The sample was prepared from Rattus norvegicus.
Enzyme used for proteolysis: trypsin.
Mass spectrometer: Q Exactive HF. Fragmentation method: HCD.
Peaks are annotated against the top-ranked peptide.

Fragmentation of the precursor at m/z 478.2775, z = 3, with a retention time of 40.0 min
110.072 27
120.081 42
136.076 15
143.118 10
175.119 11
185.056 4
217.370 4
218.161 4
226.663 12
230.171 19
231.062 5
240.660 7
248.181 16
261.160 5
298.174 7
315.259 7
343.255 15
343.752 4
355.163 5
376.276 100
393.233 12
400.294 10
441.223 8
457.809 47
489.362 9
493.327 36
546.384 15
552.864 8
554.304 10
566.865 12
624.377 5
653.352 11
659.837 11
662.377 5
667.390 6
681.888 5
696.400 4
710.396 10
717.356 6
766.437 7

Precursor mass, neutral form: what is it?
Taking the proton mass 1.00728 off the m/z and then multiplying by 3 gives 1431.811 Da.

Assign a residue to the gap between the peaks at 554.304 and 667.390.
It works out to 113.086, which fits leucine or isoleucine (L/I) (residue mass 113.084).

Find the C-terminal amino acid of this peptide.
It is arginine (R).

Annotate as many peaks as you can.
110.072 immonium H
136.076 immonium Y
175.119 y1
230.171 intact tag
393.233 b1
441.223 y3
554.304 y4
653.352 b3
667.390 y5
766.437 b4

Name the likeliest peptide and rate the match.
1. [TMT6plex]-YPYLLLHER, probability 99%

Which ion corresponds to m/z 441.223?
mz=441.223; ion=y3; description=the last 3 residues (HER), charge 1+

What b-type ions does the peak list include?
b1, b3 and b4.

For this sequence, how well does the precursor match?
We calculate m/z 478.2765, so the error is +2.1 ppm.